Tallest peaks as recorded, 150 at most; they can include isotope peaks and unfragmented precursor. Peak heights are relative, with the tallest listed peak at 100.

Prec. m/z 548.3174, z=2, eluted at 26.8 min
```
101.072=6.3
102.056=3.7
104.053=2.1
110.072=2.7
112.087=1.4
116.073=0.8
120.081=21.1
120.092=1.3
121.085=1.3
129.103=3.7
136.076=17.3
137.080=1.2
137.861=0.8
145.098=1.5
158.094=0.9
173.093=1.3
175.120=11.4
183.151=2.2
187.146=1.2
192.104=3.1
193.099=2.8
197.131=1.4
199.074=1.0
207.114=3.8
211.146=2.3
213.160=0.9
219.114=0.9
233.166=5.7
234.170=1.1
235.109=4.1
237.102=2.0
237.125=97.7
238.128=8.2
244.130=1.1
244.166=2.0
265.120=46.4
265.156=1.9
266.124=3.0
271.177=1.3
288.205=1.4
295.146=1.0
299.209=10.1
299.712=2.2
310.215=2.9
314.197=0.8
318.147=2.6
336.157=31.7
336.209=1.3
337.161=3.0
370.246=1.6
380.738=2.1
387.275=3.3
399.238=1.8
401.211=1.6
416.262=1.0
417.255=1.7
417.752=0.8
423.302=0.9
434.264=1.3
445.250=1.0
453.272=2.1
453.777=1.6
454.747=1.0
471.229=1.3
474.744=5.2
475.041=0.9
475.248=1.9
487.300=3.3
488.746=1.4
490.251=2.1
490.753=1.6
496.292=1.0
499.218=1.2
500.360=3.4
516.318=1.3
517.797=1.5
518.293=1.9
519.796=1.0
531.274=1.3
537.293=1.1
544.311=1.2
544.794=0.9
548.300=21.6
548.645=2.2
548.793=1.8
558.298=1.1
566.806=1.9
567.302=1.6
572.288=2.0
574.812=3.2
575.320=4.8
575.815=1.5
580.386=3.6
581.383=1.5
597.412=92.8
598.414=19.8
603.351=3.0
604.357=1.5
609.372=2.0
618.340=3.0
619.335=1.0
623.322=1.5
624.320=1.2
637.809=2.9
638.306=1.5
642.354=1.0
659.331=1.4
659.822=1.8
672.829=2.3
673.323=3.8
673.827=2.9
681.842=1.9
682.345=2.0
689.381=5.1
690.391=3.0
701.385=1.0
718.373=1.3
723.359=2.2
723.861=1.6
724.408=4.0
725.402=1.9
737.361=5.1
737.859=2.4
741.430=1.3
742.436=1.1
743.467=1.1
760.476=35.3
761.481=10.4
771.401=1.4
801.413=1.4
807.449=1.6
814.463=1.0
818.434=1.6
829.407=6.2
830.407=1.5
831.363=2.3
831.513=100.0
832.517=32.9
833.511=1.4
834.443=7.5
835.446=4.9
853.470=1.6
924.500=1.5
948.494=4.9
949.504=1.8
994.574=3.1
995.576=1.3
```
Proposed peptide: TYAYPIVLR (very strong, 99%)
Chemical formula: C53H82N12O13
Monoisotopic mass: 1094.6124 Da
Error: +7.1 ppm
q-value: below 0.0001
Protein match: GMP synthase [glutamine-hydrolyzing] (guaA, A0A8S0VWK5)
Location: 453-461
Protein's organism: Acididesulfobacillus acetoxydans
Observed mass: 1094.620 Da
Order taken from the database: none
Identified fragments: 112.087 -> Imm-R-NH3; 136.076 -> Imm-Y; 137.080 -> Imm-Y M+1; 158.094 -> y1-NH3; 175.120 -> y1; 183.151 -> int(PI-CO); 207.114 -> int(YA-CO); 211.146 -> int(PI); 213.160 -> int(IV); 235.109 -> int(YA); 237.125 -> a2; 238.128 -> a2 M+1; 265.120 -> b2; 266.124 -> b2 M+1; 271.177 -> y2-NH3; 288.205 -> y2; 299.209 -> y5(2+); 299.712 -> y5(2+) M+1; 310.215 -> int(PIV); 318.147 -> b3-H2O; 336.157 -> b3; 337.161 -> b3 M+1; 370.246 -> y3-NH3; 380.738 -> y6(2+); 387.275 -> y3; 416.262 -> y7(2+); 423.302 -> int(PIVL); 445.250 -> int(AYPI); 471.229 -> a4; 499.218 -> b4; 500.360 -> y4; 580.386 -> y5-NH3; 597.412 -> y5; 598.414 -> y5 M+1; 760.476 -> y6; 761.481 -> y6 M+1; 831.513 -> y7; 832.517 -> y7 M+1; 994.574 -> y8; 995.576 -> y8 M+1

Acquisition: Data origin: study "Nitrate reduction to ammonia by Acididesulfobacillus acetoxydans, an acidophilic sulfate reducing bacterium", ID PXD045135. The biological material was derived from Acididesulfobacillus acetoxydans. Experimental condition: strain: DSM 29876; material: cells; medium: anoxic basal medium with glycerol and yeast extract; time: mid-exponential phase; treatment: nitrate as electron acceptor (20 mM nitrate). Digestion enzyme: trypsin. Mass spectrometer Orbitrap Exploris 480, fragmentation HCD.